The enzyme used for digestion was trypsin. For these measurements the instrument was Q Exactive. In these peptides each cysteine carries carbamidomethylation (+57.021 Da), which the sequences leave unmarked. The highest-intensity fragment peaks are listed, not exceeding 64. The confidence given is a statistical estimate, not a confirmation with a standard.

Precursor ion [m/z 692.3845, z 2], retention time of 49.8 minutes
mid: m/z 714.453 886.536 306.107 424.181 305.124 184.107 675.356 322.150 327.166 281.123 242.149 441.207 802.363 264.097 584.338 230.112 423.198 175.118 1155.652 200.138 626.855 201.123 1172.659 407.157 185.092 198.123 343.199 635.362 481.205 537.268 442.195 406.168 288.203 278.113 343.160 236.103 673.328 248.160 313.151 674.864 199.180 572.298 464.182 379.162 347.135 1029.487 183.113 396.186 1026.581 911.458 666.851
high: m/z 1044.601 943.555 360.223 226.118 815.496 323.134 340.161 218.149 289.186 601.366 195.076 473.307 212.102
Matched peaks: y2 = 218.149 | y3 = 289.186 | y4 = 360.223 | y5 = 473.307 | y6 = 601.366 | y7 = 714.453 | y8 = 815.496 | y9 = 886.536 | y10 = 943.555 | y11 = 1044.601 | y12 = 1172.659 | y13^2 = 635.362 | b2 = 212.102 | b3 = 340.161 | b4 = 441.207 | b9 = 911.458 | y2-18 = 200.138 | y2-17 = 201.123 | y4-17 = 343.199 | y6-17 = 584.338 | b2-17 = 195.076 | b3-18 = 322.150 | b3-17 = 323.134 | b4-18 = 423.198 | b4-17 = 424.181 | b5-17 = 481.205 | a2 = 184.107 | PQ-28 internal = 198.123 | PQ internal = 226.118 | QT internal = 230.112 | IQ internal = 242.149 | PQT internal = 327.166
Sequences that fit:
1. NPQTGATIQIAAAK, probability 99%
PTMs: none | Calculated monoisotopic mass: 1382.7518 Da | Share of listed intensity explained: 72% | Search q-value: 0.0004